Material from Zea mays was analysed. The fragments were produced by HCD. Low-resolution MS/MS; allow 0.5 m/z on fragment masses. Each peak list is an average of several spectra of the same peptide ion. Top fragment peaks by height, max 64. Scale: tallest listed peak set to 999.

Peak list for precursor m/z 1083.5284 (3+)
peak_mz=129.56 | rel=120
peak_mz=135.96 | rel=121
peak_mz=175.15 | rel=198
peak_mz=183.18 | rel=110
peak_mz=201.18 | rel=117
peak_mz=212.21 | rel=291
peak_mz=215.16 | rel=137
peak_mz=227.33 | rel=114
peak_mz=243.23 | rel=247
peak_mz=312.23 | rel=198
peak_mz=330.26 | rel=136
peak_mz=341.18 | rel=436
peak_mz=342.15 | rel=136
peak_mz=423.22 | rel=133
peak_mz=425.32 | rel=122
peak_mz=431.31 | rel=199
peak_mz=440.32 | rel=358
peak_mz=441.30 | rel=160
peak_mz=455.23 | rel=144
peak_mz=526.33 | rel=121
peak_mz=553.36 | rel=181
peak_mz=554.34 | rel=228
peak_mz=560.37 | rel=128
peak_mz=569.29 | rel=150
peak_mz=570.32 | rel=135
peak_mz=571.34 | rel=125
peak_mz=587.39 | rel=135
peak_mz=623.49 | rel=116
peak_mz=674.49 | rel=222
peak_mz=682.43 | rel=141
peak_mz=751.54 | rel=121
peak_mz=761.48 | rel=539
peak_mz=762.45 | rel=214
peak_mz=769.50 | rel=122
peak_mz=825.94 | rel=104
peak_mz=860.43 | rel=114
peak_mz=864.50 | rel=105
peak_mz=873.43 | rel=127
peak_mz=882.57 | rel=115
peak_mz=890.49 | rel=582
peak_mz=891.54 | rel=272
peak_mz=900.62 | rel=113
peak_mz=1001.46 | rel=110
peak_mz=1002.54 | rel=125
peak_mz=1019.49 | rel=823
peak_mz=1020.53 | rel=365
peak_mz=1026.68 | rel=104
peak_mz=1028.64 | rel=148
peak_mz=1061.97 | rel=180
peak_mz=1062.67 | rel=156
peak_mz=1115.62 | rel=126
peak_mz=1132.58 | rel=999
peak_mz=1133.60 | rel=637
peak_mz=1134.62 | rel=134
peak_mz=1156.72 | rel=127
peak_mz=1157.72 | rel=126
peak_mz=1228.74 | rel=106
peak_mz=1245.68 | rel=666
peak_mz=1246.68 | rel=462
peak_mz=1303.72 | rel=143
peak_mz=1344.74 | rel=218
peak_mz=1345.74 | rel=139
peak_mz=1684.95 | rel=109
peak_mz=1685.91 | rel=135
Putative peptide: IESIQESLQQFFNPNEVILEESNEQQR
Posterior probability: 99%
Lower-ranked matches: none close
Modifications: none; Molecular formula: C140H218N38O51; Theoretical neutral mass: 3247.5633 Da; Share of listed intensity explained: 71%; Bond coverage: 17 of 26; Protein's organism: Zea mays
Labelled peaks:
peak_mz=129.56 | rel=120 | ion=none
peak_mz=135.96 | rel=121 | ion=none
peak_mz=175.15 | rel=198 | ion=y(1)
peak_mz=183.18 | rel=110 | ion=none
peak_mz=201.18 | rel=117 | ion=none
peak_mz=212.21 | rel=291 | ion=none
peak_mz=215.16 | rel=137 | ion=a(2)
peak_mz=227.33 | rel=114 | ion=none
peak_mz=243.23 | rel=247 | ion=b(2)
peak_mz=312.23 | rel=198 | ion=b(3)-H2O
peak_mz=330.26 | rel=136 | ion=b(3)
peak_mz=341.18 | rel=436 | ion=none
peak_mz=342.15 | rel=136 | ion=none
peak_mz=423.22 | rel=133 | ion=none
peak_mz=425.32 | rel=122 | ion=b(4)-H2O
peak_mz=431.31 | rel=199 | ion=y(3)
peak_mz=440.32 | rel=358 | ion=none
peak_mz=441.30 | rel=160 | ion=none
peak_mz=455.23 | rel=144 | ion=none
peak_mz=526.33 | rel=121 | ion=none
peak_mz=553.36 | rel=181 | ion=b(5)-H2O
peak_mz=554.34 | rel=228 | ion=b(5)-NH3
peak_mz=560.37 | rel=128 | ion=y(4)
peak_mz=569.29 | rel=150 | ion=none
peak_mz=570.32 | rel=135 | ion=none
peak_mz=571.34 | rel=125 | ion=none
peak_mz=587.39 | rel=135 | ion=none
peak_mz=623.49 | rel=116 | ion=y(10)++
peak_mz=674.49 | rel=222 | ion=y(5)
peak_mz=682.43 | rel=141 | ion=b(6)-H2O
peak_mz=751.54 | rel=121 | ion=none
peak_mz=761.48 | rel=539 | ion=y(6)
peak_mz=762.45 | rel=214 | ion=y(6) M+1
peak_mz=769.50 | rel=122 | ion=b(7)-H2O
peak_mz=825.94 | rel=104 | ion=none
peak_mz=860.43 | rel=114 | ion=none
peak_mz=864.50 | rel=105 | ion=none
peak_mz=873.43 | rel=127 | ion=y(7)-NH3
peak_mz=882.57 | rel=115 | ion=b(8)-H2O
peak_mz=890.49 | rel=582 | ion=y(7)
peak_mz=891.54 | rel=272 | ion=y(7) M+1
peak_mz=900.62 | rel=113 | ion=b(8)
peak_mz=1001.46 | rel=110 | ion=y(8)-H2O
peak_mz=1002.54 | rel=125 | ion=b(17)++ or y(8)-NH3
peak_mz=1019.49 | rel=823 | ion=y(8)
peak_mz=1020.53 | rel=365 | ion=y(8) M+1
peak_mz=1026.68 | rel=104 | ion=none
peak_mz=1028.64 | rel=148 | ion=b(9)
peak_mz=1061.97 | rel=180 | ion=none
peak_mz=1062.67 | rel=156 | ion=none
peak_mz=1115.62 | rel=126 | ion=b(19)++ or y(9)-NH3
peak_mz=1132.58 | rel=999 | ion=y(9)
peak_mz=1133.60 | rel=637 | ion=y(9) M+1
peak_mz=1134.62 | rel=134 | ion=none
peak_mz=1156.72 | rel=127 | ion=b(10)
peak_mz=1157.72 | rel=126 | ion=none
peak_mz=1228.74 | rel=106 | ion=y(10)-NH3
peak_mz=1245.68 | rel=666 | ion=y(10)
peak_mz=1246.68 | rel=462 | ion=y(10) M+1
peak_mz=1303.72 | rel=143 | ion=b(11)
peak_mz=1344.74 | rel=218 | ion=y(11)
peak_mz=1345.74 | rel=139 | ion=y(11) M+1
peak_mz=1684.95 | rel=109 | ion=y(14)
peak_mz=1685.91 | rel=135 | ion=y(14) M+1